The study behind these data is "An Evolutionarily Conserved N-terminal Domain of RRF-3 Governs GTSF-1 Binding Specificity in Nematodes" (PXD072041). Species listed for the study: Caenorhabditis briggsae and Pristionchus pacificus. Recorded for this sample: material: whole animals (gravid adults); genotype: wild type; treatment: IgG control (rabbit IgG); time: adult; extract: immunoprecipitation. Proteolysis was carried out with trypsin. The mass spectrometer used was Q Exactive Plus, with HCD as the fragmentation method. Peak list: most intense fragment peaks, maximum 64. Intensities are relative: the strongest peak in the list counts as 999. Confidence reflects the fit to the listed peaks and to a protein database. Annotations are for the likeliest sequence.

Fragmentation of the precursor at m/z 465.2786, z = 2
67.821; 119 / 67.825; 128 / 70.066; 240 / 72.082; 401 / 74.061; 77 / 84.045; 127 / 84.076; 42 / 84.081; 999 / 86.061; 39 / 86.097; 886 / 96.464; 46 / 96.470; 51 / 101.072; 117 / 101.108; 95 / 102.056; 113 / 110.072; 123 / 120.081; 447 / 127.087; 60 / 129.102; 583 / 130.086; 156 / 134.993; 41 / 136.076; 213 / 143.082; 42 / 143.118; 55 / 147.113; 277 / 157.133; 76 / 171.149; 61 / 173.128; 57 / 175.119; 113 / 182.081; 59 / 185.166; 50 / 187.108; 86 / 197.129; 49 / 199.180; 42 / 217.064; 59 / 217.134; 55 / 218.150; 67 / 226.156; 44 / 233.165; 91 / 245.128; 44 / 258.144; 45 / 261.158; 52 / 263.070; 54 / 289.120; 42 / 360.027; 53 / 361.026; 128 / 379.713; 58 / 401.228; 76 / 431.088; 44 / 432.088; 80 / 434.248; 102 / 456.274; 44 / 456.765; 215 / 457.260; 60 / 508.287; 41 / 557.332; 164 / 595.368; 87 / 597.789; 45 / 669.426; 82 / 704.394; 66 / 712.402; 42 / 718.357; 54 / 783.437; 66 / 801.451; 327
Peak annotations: 70.066 (P immonium), 84.045 (E-H2O immonium), 84.081 (K-NH3 immonium), 86.097 (L/I immonium), 101.108 (a1), 102.056 (E immonium), 120.081 (F immonium), 129.102 (y1-H2O), 130.086 (y1-NH3), 147.113 (y1), 218.150 (y2), 226.156 (b2), 401.228 (y7++), 456.274 (precursor-H2O++), 456.765 (precursor-NH3++), 557.332 (y5), 704.394 (y6), 712.402 (b6), 783.437 (b7), 801.451 (y7)
Top candidate: KPFPEIAK - 98%
Theoretical neutral mass: 928.5382 Da | Error: +4.8 ppm | Share of listed intensity explained: 60% | Cleavages seen: 5 of 7 | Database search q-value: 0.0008 | Taxon: Pristionchus pacificus | Neutral mass: 928.543 Da